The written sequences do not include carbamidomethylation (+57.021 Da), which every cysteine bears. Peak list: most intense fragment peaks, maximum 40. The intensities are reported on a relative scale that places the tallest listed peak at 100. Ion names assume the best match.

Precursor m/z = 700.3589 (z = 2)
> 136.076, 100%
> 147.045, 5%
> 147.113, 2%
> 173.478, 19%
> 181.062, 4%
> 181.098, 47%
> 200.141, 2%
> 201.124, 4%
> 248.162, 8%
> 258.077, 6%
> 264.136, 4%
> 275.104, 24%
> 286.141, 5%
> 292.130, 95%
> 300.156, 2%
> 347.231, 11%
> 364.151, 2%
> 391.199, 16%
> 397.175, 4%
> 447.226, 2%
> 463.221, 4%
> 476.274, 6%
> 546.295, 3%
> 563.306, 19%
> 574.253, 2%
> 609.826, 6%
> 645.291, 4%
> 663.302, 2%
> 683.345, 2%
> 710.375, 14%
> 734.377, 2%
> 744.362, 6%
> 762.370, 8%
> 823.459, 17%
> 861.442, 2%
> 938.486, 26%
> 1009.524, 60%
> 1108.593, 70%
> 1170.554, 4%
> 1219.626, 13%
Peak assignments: [(147.113, "y1"), (248.162, "y2"), (347.231, "y3"), (476.274, "y4"), (563.306, "y5"), (710.375, "y6"), (823.459, "y7"), (938.486, "y8"), (1009.524, "y9"), (1108.593, "y10"), (292.130, "b2"), (391.199, "b3"), (1219.626, "y11-NH3"), (609.826, "y11-H2O++"), (275.104, "b2-NH3"), (264.136, "a2"), (201.124, "int VT"), (286.141, "int VAD"), (300.156, "int ADL"), (364.151, "int FSE"), (447.226, "int ADLF"), (463.221, "int DLFS"), (136.076, "immonium Y")]
Match: YQVADLFSEVTK 99%
Mods: none
Elemental formula: C64H98N14O21
Intensity explained: 81%
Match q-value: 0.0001
Protein: Iron-sulfur cluster-binding protein (DVU_3033, Q726S3)
Protein's organism: Nitratidesulfovibrio vulgaris
Measured neutral mass: 1398.703 Da

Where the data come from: The sample comes from Nitratidesulfovibrio vulgaris str. Hildenborough. The peptides result from digestion with trypsin. Precursors were fragmented using HCD; instrument: Orbitrap Fusion.